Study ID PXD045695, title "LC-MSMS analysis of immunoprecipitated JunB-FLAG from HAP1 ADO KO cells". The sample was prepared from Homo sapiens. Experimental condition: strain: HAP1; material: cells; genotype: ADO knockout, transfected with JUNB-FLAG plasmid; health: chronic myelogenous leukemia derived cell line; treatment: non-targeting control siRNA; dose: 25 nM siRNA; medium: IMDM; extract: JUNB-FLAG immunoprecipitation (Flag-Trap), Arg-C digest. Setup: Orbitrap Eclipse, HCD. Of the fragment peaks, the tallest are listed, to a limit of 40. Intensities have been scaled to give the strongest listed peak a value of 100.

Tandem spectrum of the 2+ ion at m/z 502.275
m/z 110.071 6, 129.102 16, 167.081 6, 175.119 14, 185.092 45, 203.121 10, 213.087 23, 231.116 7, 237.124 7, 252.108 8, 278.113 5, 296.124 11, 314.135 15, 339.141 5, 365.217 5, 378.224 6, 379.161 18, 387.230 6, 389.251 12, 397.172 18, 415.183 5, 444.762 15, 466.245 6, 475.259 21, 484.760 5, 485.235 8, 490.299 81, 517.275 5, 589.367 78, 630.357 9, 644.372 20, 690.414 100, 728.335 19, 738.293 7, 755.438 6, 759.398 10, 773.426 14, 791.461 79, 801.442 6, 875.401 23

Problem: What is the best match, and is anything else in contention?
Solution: DPTTVTTLR
Reliability: almost certain

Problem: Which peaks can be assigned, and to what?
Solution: 175.12 -> y1+ +R; 389.25 -> y3+ +TL; 490.30 -> y4+ +T; 589.37 -> y5+ +V; 690.41 -> y6+ +T; 791.46 -> y7+ +T; 444.76 -> y8++ +P; 213.09 -> b2+ +DP; 314.14 -> b3+ +T; 415.18 -> b4+ +T; 387.23 -> y7-H2O++; 296.12 -> b3-H2O+; 397.17 -> b4-H2O+; 185.09 -> a2+

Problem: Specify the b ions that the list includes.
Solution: b2, b3 and b4.

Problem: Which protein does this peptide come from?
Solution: Serine/threonine-protein phosphatase 2A 55 kDa regulatory subunit B alpha isoform (PPP2R2A, P63151), residues 145 to 153.

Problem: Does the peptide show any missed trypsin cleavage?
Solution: There are none.

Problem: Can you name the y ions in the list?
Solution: y1, y3, y4, y5, y6, y7 and y8.